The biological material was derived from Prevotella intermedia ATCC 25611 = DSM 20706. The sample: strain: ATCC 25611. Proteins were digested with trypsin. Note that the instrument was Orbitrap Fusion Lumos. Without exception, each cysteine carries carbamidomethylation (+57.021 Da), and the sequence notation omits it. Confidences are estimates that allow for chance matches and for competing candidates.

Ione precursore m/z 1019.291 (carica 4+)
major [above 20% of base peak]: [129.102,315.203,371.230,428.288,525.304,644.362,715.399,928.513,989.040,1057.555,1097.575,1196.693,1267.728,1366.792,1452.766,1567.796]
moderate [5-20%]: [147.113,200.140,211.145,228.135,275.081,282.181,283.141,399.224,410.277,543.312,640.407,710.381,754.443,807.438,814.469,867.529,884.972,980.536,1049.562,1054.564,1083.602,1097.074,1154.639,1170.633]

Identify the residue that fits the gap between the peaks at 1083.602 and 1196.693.
The interval measures 113.091 and matches leucine or isoleucine (L/I), residue mass 113.084.

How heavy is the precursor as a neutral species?
Evaluating 4 × (m/z − 1.00728) gives 4073.135 Da.

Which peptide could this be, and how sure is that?
IKEIGVNLESLAVQNCISEPLAKDPNAIENVATDLPAK - near certain

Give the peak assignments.
y1 147.113; y3 315.203; y4 428.288; y5 543.312; y6 644.362; y7 715.399; y8 814.469; y9 928.513; y10 1057.555; y11 1170.633; y14 1452.766; y15 1567.796; y19^2 989.040; y21^2 1097.074; b3 371.230; b6 640.407; b7 754.443; b8 867.529; b10 1083.602; b11 1196.693; b12 1267.728; b13 1366.792; b16^2 884.972; y1-H2O 129.102; y2-H2O 200.140; y4-H2O 410.277; y5-H2O 525.304; y8-NH3^2 399.224; y19-NH3^2 980.536; internal-PL 211.145; internal-NL 228.135; internal-NC 275.081; internal-PLA 282.181; internal-PNA 283.141; y21^2+i 1097.575

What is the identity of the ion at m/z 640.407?
It is b6 at m/z 640.407: the first 6 residues (IKEIGV), charge 1+.